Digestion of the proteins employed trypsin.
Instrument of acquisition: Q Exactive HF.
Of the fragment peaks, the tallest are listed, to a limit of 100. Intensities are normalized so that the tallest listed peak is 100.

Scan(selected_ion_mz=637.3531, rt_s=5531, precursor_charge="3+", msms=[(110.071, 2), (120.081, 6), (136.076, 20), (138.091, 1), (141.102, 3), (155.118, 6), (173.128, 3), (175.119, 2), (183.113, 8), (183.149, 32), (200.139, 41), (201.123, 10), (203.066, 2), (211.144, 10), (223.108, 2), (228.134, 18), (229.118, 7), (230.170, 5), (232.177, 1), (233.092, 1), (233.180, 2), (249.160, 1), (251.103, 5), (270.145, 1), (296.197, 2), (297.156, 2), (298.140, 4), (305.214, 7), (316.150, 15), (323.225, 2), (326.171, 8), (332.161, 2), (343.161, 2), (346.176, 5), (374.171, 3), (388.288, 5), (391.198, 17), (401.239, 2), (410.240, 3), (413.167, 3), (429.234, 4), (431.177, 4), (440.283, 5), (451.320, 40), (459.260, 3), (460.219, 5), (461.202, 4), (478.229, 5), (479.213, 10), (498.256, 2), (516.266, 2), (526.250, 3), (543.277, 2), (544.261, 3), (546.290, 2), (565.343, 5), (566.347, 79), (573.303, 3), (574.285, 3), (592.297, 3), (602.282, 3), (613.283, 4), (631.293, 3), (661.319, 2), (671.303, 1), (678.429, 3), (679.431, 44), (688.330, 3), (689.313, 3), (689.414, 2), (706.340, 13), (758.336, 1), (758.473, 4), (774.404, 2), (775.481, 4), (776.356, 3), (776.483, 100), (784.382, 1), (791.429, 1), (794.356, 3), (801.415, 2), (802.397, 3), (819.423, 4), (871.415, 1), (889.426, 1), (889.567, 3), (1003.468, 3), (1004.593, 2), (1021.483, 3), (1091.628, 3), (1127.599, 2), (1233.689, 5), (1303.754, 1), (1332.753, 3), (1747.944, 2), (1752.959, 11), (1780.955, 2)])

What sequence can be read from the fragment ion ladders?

Precursor neutral mass is 1909.037 Da (m/z 637.3531, charge state 3+).

Stepping through the y ions from the C-terminus, beginning from water plus a proton (19.018):
y1 451.320: +432.302 = K(+304.21)
y2 566.347: +115.027 = D
y3 679.431: +113.084 = L/I
y4 776.483: +97.052 = P
y5 889.567: +113.084 = L/I
y6 1004.593: +115.026 = D
y7 1091.628: +87.035 = S
From the last y ion to the whole peptide (MH+): 818.42 = residues left unassigned

b series, read from the N-terminus, starting from a proton (1.007):
b2 228.134: +227.127 = possibly A + R, or L/I + N, or Q + V
b3 391.198: +163.064 = Y
b4 478.229: +87.031 = S
b6 706.340: +228.111 = possibly D + L/I, or E + V, or M + P
b7 819.423: +113.083 = L/I
b9 1021.483: +202.060 = possibly A + M, or D + S

Reading, N- to C-terminus: [227.127]YS[228.111]LSDLPLDK[+304.2071] (unresolved stretches are given as masses). L = Leu or Ile.

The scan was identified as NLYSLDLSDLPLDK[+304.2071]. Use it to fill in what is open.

227.127 Da is NL, whose residues add up to 227.127.
228.111 Da is LD, whose residues add up to 228.111.
Calculated mass 1909.037 Da; observed 1909.037 Da.

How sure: confident, 99%
Peak annotations:
  136.076 Y immonium
  173.128 int SL-28
  183.113 int SL-18
  183.149 int LP-28
  200.139 a2
  201.123 int SL
  203.066 int SD
  211.144 int LP
  223.108 int YS-28
  228.134 b2
  229.118 int LD
  233.092 int YS-18
  251.103 int YS
  298.140 int SLD-18
  305.214 intact tag
  316.150 int SLD
  326.171 int DLP
  374.171 b3-17
  391.198 b3
  429.234 int SLDL
  431.177 int DLSD
  451.320 y1
  460.219 b4-18
  461.202 b4-17
  478.229 b4
  479.213 int YSLD
  566.347 y2
  573.303 b5-18
  574.285 b5-17
  679.431 y3
  688.330 b6-18
  689.313 b6-17
  706.340 b6
  758.473 y4-18
  776.483 y4
  791.429 a7
  801.415 b7-18
  802.397 b7-17
  819.423 b7
  889.426 b8-17
  889.567 y5
  1003.468 b9-18
  1004.593 y6
  1021.483 b9
  1091.628 y7